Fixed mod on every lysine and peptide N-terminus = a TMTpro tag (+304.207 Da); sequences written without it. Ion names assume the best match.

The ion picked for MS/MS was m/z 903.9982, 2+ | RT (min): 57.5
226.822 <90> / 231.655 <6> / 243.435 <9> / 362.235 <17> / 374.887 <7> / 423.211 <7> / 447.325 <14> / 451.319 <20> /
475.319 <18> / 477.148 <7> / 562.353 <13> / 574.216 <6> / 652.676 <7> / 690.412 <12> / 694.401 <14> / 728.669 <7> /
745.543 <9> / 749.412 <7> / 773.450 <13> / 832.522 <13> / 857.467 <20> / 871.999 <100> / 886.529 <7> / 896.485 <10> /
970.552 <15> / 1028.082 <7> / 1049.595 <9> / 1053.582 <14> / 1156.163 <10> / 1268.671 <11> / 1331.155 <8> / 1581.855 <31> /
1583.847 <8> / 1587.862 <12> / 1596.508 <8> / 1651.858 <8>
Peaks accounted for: y1 +K (451.319) | y4 +GAD (694.401) | y5 +Y (857.467) | y6 +I (970.552) | b1 +G (362.235) | b2 +I (475.319) | b3 +S (562.353) | b4 +Q (690.412) | y7-CH4SO (1053.582) | y9-CH4SO (1268.671) | b5-CH4SO (773.450) | b6-CH4SO (886.529) | b7-CH4SO (1049.595) | a2 (447.325) | parent-CH4SO(2+) (871.999)
Peptide call: GISQM[Oxidation]IYGADK (99%)
Mods: oxidation on M5
Theoretical neutral mass: 1805.9843 Da
Intensity explained: 52%
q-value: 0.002
Protein match: LysM domain-containing protein (Bd0063, Q6MRL4)
Residues: 204-214
Protein's organism: Bdellovibrio bacteriovorus
Order taken from the database: G8-D10

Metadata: Source species: Bdellovibrio bacteriovorus HD100. The sample: strain: HD100 and K-12 MG1655; material: cell pellet; genotype: wild type; medium: Ca/HEPES buffer. Digestion: trypsin. MS/MS acquired on Orbitrap Fusion Lumos.